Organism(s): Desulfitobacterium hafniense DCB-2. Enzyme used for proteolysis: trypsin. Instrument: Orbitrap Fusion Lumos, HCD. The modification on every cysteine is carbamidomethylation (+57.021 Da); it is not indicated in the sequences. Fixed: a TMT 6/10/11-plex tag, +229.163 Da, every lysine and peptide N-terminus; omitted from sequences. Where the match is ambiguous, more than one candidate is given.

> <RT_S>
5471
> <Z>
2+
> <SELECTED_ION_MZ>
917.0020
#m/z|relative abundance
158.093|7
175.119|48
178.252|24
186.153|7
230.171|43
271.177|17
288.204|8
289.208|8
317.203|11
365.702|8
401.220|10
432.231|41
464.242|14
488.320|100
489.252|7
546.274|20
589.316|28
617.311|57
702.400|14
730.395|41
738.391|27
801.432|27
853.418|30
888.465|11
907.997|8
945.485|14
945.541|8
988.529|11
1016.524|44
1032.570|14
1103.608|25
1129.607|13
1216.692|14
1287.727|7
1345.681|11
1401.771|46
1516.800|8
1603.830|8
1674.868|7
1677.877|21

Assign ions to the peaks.
y1 +R (175.119) | y2 +I (288.204) | y4 +SL (488.320) | y9 (945.541) | y10 +S (1032.570) | y11 +A (1103.608) | y12 +I (1216.692) | y13 +A (1287.727) | y15 +GG (1401.771) | y16 +D (1516.800) | b1 +S (317.203) | b2 +D (432.231) | b3 +G (489.252) | b4 +G (546.274) | b5 +A (617.311) | b6 +I (730.395) | b7 +A (801.432) | b8 +S (888.465) | b9 +G (945.485) | b10 +A (1016.524) | b11 +I (1129.607) | b13 +TD (1345.681) | y1-NH3 (158.093) | y2-NH3 (271.177) | a1 (289.208) | a5 (589.316) | a6 (702.400) | a10 (988.529) | precursor-H2O 2+ (907.997) | whole tag (230.171)

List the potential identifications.
SDGGAIASGAITDSLIR
Posterior probability: 99%

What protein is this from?
Uncharacterized protein (Dhaf_0247, B8G0P6), residues 304 to 320.